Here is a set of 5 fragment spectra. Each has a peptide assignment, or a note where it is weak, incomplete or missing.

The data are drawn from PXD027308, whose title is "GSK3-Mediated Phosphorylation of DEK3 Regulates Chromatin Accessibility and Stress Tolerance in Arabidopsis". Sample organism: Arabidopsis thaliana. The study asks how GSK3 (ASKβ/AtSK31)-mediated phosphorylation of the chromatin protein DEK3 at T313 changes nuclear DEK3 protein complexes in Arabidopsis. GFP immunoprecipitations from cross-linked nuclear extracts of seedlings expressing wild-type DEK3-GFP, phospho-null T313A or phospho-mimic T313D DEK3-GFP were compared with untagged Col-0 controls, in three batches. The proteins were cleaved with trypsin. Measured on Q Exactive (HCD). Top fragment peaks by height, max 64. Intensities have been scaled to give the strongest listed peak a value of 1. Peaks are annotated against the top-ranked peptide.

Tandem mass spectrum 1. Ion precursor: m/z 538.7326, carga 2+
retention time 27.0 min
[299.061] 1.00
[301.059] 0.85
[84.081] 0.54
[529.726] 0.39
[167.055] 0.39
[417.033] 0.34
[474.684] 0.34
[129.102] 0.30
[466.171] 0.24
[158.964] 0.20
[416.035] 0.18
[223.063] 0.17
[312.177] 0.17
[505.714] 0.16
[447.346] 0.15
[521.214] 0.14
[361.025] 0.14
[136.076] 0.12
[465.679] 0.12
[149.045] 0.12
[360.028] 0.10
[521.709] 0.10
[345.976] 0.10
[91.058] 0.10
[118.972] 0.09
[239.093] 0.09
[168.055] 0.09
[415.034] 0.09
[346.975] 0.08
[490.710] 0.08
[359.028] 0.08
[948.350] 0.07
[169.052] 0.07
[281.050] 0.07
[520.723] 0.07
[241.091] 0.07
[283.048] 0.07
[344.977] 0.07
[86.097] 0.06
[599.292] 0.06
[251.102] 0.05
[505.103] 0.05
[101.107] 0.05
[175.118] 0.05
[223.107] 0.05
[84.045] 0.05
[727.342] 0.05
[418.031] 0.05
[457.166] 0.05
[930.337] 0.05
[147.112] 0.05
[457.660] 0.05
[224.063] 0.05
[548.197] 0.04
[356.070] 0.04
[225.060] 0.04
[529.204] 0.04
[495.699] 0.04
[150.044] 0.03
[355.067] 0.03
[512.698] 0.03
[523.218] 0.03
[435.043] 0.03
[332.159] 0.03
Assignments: nothing assigned
Peptide candidates: unknown

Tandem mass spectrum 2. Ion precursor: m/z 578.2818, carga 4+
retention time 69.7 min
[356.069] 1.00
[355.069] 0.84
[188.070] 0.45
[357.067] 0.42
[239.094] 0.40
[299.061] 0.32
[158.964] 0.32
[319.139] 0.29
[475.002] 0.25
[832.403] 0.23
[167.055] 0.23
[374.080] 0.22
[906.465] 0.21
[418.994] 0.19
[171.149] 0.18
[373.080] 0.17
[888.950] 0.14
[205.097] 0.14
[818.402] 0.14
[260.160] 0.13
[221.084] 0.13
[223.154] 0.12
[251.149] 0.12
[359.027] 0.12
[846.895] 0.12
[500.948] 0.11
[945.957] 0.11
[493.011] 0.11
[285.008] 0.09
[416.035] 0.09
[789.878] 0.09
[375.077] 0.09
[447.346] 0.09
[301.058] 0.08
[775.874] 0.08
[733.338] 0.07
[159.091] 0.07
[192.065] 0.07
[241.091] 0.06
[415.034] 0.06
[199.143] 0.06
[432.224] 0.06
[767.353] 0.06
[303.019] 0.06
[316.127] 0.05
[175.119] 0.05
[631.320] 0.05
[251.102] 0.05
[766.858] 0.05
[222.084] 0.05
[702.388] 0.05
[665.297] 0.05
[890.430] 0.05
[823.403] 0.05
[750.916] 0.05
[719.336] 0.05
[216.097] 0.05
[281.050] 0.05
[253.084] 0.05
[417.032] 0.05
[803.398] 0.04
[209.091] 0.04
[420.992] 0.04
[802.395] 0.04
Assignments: nothing assigned
Peptide candidates: unidentified

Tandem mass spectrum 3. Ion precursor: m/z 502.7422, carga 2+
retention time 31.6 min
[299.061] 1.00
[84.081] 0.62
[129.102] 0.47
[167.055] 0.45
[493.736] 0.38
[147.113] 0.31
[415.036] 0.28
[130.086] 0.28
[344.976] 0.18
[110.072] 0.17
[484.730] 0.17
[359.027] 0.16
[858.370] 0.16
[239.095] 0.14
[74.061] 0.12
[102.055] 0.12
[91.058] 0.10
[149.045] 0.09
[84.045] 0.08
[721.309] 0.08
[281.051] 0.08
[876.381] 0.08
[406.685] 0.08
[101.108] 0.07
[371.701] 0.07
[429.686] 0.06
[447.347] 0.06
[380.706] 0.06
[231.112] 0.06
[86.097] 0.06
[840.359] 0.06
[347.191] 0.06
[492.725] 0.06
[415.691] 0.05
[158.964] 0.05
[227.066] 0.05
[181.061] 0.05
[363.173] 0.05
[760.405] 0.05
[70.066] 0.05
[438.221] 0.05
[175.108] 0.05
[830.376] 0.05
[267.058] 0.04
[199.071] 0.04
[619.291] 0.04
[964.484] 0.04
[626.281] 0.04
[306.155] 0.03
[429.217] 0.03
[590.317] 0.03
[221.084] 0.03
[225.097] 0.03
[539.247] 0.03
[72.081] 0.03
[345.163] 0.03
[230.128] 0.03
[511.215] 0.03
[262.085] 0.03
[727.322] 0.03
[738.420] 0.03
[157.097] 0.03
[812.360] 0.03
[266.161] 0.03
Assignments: nothing assigned
Peptide candidates: unknown

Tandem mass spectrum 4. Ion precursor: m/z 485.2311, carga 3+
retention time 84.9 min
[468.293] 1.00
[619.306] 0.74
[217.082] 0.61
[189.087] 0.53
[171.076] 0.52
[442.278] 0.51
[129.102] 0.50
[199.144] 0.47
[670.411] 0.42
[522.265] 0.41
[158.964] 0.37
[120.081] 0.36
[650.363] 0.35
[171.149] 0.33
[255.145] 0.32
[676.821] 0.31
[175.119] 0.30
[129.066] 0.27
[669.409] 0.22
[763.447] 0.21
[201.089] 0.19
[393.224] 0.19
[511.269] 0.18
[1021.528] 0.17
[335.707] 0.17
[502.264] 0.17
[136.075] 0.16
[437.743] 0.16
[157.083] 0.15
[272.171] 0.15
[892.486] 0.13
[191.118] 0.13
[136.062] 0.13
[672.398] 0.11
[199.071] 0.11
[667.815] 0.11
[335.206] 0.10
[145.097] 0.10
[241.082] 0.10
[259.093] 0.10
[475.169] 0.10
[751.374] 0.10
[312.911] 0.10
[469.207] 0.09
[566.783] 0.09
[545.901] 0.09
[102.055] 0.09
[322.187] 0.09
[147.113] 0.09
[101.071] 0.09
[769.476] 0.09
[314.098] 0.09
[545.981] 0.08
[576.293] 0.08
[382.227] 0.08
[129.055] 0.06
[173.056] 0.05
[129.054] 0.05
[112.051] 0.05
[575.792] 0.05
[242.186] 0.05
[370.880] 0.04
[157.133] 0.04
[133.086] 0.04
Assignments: 175.12 [y1]; 322.19 [y2]; 393.22 [y3]; 522.27 [y4]; 650.36 [y5]; 763.45 [y6]; 382.23 [y6++]; 892.49 [y7]; 1021.53 [y8]; 511.27 [y8++]; 575.79 [y9++]; 619.31 [y10++]; 676.82 [y11++]; 217.08 [b2]; 437.74 [y7-H2O++]; 502.26 [y8-H2O++]; 566.78 [y9-H2O++]; 667.82 [y11-H2O++]; 199.07 [b2-H2O]; 189.09 [a2]; 201.09 [int. EA]; 241.08 [int. EE-H2O]; 242.19 [int. LK]; 259.09 [int. EE]; 475.17 [int. SEEE]; 102.06 [immonium E]; 120.08 [immonium F]
Peptide candidates:
- TDSEEELKEAFR: confident
Precursor error: -1.2 ppm
Bonds covered: 11 of 11
Cleavage: one end was not made by the enzyme

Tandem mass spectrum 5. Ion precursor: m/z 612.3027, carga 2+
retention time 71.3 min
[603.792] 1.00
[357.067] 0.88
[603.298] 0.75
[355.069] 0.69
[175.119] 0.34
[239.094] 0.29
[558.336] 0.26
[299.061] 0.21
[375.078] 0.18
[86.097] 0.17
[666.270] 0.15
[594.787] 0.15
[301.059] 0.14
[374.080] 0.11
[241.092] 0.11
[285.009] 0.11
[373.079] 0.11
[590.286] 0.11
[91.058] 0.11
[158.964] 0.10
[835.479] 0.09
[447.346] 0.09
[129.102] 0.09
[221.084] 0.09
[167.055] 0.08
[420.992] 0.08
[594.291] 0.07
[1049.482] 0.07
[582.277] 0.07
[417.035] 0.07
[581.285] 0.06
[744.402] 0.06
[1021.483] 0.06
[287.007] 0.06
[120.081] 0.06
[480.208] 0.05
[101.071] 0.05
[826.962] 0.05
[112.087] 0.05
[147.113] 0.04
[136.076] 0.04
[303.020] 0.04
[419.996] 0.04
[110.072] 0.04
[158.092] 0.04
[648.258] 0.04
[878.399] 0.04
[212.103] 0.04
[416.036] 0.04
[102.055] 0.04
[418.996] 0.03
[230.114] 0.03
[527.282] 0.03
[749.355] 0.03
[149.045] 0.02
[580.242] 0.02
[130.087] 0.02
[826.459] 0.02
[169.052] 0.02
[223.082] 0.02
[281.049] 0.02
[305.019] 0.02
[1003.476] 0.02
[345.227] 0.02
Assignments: 175.12 [y1]; 345.23 [y3]; 558.34 [y5]; 744.40 [y7]; 230.11 [b2]; 480.21 [b4]; 666.27 [b6]; 1049.48 [b10]; 158.09 [y1-NH3]; 878.40 [y8-NH3]; 212.10 [b2-H2O]; 648.26 [b6-H2O]; 101.07 [a1]; 603.30 [p-H2O++]; 603.79 [p-NH3++]; 86.10 [immonium L/I]; 112.09 [immonium R-NH3]
Peptide candidates:
- QTVEADVNGLR with a sodium ion in place of a proton (+21.982 Da); the site is not settled: fairly confident